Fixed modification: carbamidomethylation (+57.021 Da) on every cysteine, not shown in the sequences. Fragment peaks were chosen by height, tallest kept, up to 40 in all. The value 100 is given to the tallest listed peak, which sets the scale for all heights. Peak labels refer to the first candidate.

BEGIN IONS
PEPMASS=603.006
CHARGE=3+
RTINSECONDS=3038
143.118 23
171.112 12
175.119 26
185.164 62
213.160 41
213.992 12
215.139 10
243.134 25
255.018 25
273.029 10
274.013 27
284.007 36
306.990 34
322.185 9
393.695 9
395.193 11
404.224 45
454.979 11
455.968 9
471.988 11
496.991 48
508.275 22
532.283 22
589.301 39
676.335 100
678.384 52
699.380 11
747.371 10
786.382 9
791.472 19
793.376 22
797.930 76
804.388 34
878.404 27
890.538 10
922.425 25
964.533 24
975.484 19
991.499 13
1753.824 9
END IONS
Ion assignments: 175.119 is y_1 +R, 404.224 is y_4 +GTA, 532.283 is y_5 +Q, 589.301 is y_6 +G, 676.335 is y_7 +S, 804.388 is y_8 +Q, 797.930 is y_16^2+, 213.160 is b_2 +VL, 890.538 is b_9, 786.382 is y_8-H2O, 393.695 is y_8-H2O^2+, 185.164 is a_2, 143.118 is LG-CO internal, 171.112 is LG internal, 215.139 is Q(+0.98)I-CO internal, 243.134 is Q(+0.98)I internal, 395.193 is PPAQ(+0.98) internal, 508.275 is PPAQ(+0.98)I internal
Hits:
  VLPPAQ(+0.98)ILGIQSGQGTAR (prob. 90%)
PTMs: deamidation on Q6
Elemental formula: C79H135N23O25
Theoretical neutral mass: 1805.9999 Da
Bond coverage: 8 of 17
From protein: Protein cramped-like (CRAMP1, Q96RY5)
Organism: Homo sapiens
Observed mass: 1805.996 Da

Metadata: Source organism: Homo sapiens. Peptides were fragmented with HCD.